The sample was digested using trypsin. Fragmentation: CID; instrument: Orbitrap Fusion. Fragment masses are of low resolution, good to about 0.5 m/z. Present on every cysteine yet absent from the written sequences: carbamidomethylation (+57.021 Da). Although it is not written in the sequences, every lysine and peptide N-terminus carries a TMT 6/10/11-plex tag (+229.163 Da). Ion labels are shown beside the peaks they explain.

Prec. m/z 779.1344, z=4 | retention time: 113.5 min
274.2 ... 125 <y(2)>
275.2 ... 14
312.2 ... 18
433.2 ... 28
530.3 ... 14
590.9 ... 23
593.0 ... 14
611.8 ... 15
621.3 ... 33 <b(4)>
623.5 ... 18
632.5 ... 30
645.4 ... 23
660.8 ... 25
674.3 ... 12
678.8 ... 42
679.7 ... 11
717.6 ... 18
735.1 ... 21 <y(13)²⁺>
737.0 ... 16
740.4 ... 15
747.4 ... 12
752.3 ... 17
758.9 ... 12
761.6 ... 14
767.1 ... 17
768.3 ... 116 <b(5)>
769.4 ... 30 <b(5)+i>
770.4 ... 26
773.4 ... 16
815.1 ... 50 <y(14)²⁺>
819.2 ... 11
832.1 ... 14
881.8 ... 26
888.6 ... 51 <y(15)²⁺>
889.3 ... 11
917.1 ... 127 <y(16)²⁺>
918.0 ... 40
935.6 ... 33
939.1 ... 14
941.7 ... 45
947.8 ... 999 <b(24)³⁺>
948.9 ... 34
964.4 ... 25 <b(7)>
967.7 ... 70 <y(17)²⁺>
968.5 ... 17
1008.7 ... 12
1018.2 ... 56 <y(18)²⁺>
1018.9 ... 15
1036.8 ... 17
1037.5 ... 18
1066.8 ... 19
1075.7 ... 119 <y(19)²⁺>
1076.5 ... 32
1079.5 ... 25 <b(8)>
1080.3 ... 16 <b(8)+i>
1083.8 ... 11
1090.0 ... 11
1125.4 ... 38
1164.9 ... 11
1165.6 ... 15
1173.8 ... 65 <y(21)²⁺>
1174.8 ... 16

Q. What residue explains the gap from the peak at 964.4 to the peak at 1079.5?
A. Measured gap 115.1 versus residue mass 115.0: a match to aspartate (D).

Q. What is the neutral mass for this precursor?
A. The neutral mass is 3112.508 Da, from (m/z − 1.00728) × 4.

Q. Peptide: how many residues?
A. 26 residues in total.

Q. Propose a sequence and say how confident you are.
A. GSSCFPVDTTGFCLHSAIYAARPDVR
Confidence in the match: 0.99
Other candidates: -